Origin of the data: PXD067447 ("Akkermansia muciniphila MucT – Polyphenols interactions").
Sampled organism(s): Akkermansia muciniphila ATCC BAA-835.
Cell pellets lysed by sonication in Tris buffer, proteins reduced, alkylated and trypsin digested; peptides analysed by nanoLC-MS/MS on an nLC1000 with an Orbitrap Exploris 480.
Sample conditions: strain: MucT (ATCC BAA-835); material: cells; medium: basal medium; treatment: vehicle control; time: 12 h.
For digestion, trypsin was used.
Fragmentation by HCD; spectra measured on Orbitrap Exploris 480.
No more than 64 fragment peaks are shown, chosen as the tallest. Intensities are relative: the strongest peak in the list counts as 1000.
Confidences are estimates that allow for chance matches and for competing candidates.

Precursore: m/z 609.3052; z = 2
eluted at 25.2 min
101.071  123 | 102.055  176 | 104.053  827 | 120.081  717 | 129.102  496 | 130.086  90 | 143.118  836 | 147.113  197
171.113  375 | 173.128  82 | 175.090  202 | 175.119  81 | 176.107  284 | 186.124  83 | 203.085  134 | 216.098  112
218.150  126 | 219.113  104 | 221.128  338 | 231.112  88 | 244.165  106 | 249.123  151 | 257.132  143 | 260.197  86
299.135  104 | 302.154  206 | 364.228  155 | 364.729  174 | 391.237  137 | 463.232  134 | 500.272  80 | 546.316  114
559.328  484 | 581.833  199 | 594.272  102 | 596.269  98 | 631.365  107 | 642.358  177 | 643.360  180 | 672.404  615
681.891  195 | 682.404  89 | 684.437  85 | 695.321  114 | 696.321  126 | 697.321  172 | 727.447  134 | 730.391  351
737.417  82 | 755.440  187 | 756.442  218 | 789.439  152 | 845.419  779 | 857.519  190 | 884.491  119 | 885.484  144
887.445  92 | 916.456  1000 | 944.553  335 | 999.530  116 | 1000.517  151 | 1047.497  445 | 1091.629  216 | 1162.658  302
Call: GIMADGNPAMLK - 99%
Elemental formula: C51H88N14O16S2
Calculated monoisotopic mass: 1216.5944 Da
Error: +1.2 ppm
Matched intensity: 43%
Bonds covered: 8 of 11
Species: Akkermansia muciniphila
Neutral mass: 1216.596 Da
Order taken from the database: G1-I2, G6-N7, P8-A9
Identified fragments:
- immonium M, 104.053
- y1-H2O, 129.102
- y1-NH3, 130.086
- a2, 143.118
- y1, 147.113
- b2, 171.113
- y2, 260.197
- b3, 302.154
- y3, 391.237
- y5, 559.328
- y7, 730.391
- y8, 845.419
- y9, 916.456
- y10, 1047.497
Likely co-fragmented peptide: FTSQTVAFSGKPSVTIR [z=3] - y1 175.119, b2 249.123, y6 672.404, y8 857.519, y9 944.553, y10 1091.629, y11 1162.658